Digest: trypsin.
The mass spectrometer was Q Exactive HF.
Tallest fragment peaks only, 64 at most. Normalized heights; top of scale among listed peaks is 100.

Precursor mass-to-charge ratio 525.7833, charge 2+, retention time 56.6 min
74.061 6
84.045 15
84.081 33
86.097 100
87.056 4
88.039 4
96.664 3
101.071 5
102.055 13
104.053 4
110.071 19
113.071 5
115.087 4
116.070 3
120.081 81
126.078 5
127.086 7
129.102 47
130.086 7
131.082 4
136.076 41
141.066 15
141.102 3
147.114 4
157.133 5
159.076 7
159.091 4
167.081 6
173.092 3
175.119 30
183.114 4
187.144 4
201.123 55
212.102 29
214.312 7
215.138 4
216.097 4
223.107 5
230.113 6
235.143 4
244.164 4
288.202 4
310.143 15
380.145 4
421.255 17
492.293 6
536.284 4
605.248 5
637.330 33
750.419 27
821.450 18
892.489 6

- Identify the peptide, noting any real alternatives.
  GTAALTDFVR
Confidence: 99%
Runners-up: none

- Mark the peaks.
  T immonium 74.06 | L/I immonium 86.10 | D immonium 88.04 | F immonium 120.08 | a_2 131.08 | b_2-H2O 141.07 | b_2 159.08 | internal TA 173.09 | y_1 175.12 | internal LT-CO 187.14 | b_3-H2O 212.10 | internal LT 215.14 | b_3 230.11 | y_3 421.26 | y_4 536.28 | y_5 637.33 | y_6 750.42 | y_7 821.45 | y_8 892.49

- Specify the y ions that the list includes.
  y1, y3, y4, y5, y6, y7 and y8.

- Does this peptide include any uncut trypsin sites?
  It has none.

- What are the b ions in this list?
  b2 and b3.

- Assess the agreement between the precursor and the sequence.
  The error is +1.4 ppm, given a calculated m/z of 525.7826.